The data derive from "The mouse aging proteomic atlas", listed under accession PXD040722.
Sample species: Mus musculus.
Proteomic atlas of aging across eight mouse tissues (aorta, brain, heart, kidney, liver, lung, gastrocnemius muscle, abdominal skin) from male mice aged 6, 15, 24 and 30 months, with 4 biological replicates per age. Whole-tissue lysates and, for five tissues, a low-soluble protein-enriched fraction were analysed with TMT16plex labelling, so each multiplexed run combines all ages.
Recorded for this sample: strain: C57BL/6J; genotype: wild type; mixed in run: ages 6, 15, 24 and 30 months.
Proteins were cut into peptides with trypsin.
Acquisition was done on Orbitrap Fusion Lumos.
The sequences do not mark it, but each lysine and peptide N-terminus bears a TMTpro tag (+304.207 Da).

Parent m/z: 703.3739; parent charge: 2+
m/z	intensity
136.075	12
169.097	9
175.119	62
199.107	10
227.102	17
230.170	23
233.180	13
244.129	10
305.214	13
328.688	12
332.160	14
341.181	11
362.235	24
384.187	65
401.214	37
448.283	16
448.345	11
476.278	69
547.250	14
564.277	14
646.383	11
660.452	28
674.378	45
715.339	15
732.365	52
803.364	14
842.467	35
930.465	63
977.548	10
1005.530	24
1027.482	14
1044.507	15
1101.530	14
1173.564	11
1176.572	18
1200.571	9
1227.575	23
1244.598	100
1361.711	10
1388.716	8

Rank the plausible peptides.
{"GNPTPAYPER": "99%"}

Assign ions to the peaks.
136.075 (imm Y) | 169.097 (int. PA) | 175.119 (y1) | 199.107 (int. PT) | 227.102 (int. PE) | 305.214 (whole tag) | 332.160 (int. PAY) | 362.235 (b1) | 384.187 (y3-NH3) | 401.214 (y3) | 448.283 (a2) | 476.278 (b2) | 547.250 (y4-NH3) | 564.277 (y4) | 646.383 (a4) | 674.378 (b4) | 715.339 (y6-NH3) | 732.365 (y6) | 842.467 (b6) | 930.465 (y8) | 1005.530 (b7) | 1027.482 (y9-NH3) | 1044.507 (y9)